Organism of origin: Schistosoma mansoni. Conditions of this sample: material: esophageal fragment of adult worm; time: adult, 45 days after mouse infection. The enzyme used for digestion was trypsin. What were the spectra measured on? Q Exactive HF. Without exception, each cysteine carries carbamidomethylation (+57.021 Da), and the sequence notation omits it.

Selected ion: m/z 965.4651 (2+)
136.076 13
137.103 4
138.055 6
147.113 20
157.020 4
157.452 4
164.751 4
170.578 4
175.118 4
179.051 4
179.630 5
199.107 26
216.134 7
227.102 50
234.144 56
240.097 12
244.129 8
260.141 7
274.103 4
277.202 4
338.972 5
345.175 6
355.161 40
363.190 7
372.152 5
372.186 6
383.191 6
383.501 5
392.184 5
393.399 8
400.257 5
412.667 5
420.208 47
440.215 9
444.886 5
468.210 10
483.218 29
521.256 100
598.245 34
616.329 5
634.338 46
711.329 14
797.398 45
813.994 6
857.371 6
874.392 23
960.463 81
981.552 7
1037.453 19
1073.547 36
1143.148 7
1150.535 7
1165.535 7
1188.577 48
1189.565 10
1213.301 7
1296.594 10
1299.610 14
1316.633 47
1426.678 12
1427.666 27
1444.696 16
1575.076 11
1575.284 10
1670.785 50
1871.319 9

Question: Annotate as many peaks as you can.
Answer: y1 +K (147.113); y2 +S (234.144); y3 +E (363.190); y4 +G (420.208); y5 +T (521.256); y6 +I (634.338); y7 +Y (797.398); y8 +Y (960.463); y9 +I (1073.547); y10 +D (1188.577); y11 +Q (1316.633); y12 +Q (1444.696); y14 +PE (1670.785); b2 +MK (260.141); b7 (857.371); b10 +IYY (1296.594); y2-H2O (216.134); y3-H2O (345.175); y6-H2O (616.329); y11-NH3 (1299.610); y12-H2O (1426.678); y12-NH3 (1427.666); internal PE-CO (199.107); internal PE (227.102); internal GES (274.103); internal PEQ (355.161); internal QQD (372.152); internal IYY (440.215); internal PEQQ (483.218); internal PEQQD (598.245); internal PEQQDI (711.329); Y immonium (136.076)

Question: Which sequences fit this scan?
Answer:
1) MKPEQQDIYYITGESK - 0.99

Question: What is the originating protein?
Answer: Putative heat shock protein (A0A3Q0KHG3), residues 471 to 486 (other genes whose proteins hold it: 1).

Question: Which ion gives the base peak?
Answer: At m/z 521.256: y5, corresponding to the last 5 residues (TGESK), charge 1+.

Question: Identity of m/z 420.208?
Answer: Ion y4 is the peak at m/z 420.208: the last 4 residues (GESK), charge 1+.